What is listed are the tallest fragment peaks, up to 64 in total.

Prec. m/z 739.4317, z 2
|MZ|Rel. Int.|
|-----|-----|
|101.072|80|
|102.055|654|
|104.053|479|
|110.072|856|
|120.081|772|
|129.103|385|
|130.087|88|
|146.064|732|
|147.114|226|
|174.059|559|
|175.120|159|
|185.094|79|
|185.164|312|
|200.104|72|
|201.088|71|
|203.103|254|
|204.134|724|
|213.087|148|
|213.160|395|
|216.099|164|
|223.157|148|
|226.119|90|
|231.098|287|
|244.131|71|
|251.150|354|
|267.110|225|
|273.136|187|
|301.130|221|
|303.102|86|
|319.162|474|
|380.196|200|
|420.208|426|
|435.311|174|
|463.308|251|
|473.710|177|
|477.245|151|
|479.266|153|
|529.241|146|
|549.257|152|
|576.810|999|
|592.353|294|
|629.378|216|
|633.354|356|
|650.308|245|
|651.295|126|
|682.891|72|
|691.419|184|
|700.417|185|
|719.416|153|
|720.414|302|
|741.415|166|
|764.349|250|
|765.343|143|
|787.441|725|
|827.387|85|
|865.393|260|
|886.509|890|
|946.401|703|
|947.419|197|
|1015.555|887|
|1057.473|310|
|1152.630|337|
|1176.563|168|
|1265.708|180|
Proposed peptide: IVLHEVSAGVAQVR (0.90)
Molecular formula: C65H112N20O19; Monoisotopic mass: 1476.8413 Da; Mass error: +5.1 ppm; Share of listed intensity explained: 44%; Cleavages seen: 9 of 13; Taxon: Gallus gallus; Stretches of unproven order: G9-V13
Fragment assignments: 175.120 [y1]; 629.378 [y6]; 700.417 [y7]; 787.441 [y8]; 886.509 [y9]; 1015.555 [y10]; 1152.630 [y11]; 576.810 [y11(2+)]; 1265.708 [y12]; 633.354 [y12(2+)]; 682.891 [y13(2+)]; 213.160 [b2]; 463.308 [b4]; 592.353 [b5]; 691.419 [b6]; 185.164 [a2]; 435.311 [a4]; 216.099 [int. SAG]; 380.196 [int. LHE]; 479.266 [int. VLHE]; 101.072 [Imm-Q]; 102.055 [Imm-E]; 110.072 [Imm-H]

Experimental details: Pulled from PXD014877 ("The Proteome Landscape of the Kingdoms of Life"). Experimental condition: organism: Gallus gallus; fraction: high-pH fraction 7. Digestion: trypsin. Fragment spectra were generated by HCD and measured on Q Exactive.